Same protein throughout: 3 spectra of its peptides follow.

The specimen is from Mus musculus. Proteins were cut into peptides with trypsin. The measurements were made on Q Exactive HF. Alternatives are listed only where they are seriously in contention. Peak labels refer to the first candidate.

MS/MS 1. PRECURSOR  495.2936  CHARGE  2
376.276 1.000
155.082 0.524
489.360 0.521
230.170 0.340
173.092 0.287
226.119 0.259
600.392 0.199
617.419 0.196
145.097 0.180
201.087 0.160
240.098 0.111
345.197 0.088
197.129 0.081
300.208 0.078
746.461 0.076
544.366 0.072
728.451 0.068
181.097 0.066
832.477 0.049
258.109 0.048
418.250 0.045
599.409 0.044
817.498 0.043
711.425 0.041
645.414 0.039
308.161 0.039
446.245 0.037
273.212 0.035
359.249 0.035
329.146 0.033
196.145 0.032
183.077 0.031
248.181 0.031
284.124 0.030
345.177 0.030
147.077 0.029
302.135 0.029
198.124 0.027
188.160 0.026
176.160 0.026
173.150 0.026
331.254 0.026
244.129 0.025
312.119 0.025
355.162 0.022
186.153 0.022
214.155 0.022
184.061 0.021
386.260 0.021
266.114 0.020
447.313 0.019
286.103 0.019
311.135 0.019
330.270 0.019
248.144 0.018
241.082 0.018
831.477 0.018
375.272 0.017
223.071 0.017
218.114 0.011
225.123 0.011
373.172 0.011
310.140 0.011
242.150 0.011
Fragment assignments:
mz,ion
376.28,y1
489.36,y2
617.42,y3
746.46,y4
817.50,y5
173.09,b2
244.13,b3
373.17,b4
359.25,y1-NH3
599.41,y3-H2O
600.39,y3-NH3
728.45,y4-H2O
155.08,b2-H2O
226.12,b3-H2O
355.16,b4-H2O
145.10,a2
345.18,a4
183.08,int. AE-H2O
201.09,int. AE
214.16,int. QL-CO
240.10,int. EQ-H2O
242.15,int. QL
258.11,int. EQ
284.12,int. TAE-H2O
302.14,int. TAE
311.14,int. AEQ-H2O
329.15,int. AEQ
230.17,whole tag
Possible identities:
- ATAEQLK[+229.1629] (99%)

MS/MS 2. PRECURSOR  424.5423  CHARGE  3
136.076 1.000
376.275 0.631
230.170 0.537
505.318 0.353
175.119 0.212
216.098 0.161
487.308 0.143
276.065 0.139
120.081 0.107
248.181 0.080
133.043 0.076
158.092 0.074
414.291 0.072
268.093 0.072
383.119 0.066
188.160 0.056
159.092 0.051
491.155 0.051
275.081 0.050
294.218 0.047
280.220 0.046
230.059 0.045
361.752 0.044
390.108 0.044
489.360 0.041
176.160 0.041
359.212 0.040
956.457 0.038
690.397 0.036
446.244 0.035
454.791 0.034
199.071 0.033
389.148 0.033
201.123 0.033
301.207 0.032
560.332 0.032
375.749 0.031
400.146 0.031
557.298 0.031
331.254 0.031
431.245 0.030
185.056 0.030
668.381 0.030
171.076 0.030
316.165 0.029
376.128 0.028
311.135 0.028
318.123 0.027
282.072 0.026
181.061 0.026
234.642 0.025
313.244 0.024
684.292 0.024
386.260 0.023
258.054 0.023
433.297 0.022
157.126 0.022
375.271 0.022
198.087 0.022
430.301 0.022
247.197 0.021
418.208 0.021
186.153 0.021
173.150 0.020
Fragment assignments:
mz,ion
376.28,y1
505.32,y2
668.38,y3
216.10,b2
376.13,b3
491.16,b4
487.31,y2-H2O
198.09,b2-H2O
199.07,b2-NH3
275.08,int. NC[+57.0215]
276.07,int. C[+57.0215]D
389.15,int. C[+57.0215]DL
390.11,int. NC[+57.0215]D
133.04,C(cam) immonium
136.08,Y immonium
230.17,whole tag
Possible identities:
- TNC[+57.0215]DLYEK[+229.1629] (99%)

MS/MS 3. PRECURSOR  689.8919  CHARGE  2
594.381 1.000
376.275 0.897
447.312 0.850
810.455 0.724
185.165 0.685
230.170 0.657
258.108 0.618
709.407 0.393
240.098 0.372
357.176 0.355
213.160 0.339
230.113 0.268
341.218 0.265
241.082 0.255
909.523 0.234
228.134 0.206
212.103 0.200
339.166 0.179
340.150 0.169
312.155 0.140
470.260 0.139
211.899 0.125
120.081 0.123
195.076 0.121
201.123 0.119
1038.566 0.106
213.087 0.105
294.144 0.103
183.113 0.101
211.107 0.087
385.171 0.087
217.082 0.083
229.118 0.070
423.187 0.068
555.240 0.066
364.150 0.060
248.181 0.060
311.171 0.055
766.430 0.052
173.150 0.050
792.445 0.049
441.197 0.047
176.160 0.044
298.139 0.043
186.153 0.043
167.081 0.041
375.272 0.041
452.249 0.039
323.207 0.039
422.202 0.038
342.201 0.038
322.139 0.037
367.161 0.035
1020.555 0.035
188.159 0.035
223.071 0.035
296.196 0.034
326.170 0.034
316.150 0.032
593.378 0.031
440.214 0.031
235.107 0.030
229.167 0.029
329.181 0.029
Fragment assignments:
mz,ion
376.28,y1
447.31,y2
594.38,y3
709.41,y4
810.46,y5
909.52,y6
1038.57,y7
213.16,b2
341.22,b3
470.26,b4
792.45,y5-H2O
1020.56,y7-H2O
323.21,b3-H2O
452.25,b4-H2O
185.17,a2
183.11,int. VT-H2O
201.12,int. VT
211.11,int. EV-H2O
217.08,int. TD
228.13,int. VQ
229.12,int. EV
230.11,int. QE-CO
240.10,int. QE-H2O
258.11,int. QE
298.14,int. VTD-H2O
316.15,int. VTD
339.17,int. VQE-H2O
357.18,int. VQE
364.15,int. TDF
120.08,F immonium
230.17,whole tag
Possible identities:
- LVQEVTDFAK[+229.1629] (99%)

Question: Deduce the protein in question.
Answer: Albumin (Alb, P07724).

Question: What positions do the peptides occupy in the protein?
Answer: LVQEVTDFAK (66-75), TNCDLYEK (414-421), ATAEQLK (563-569).

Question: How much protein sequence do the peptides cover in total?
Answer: 25 of 608 amino acid residues (4%).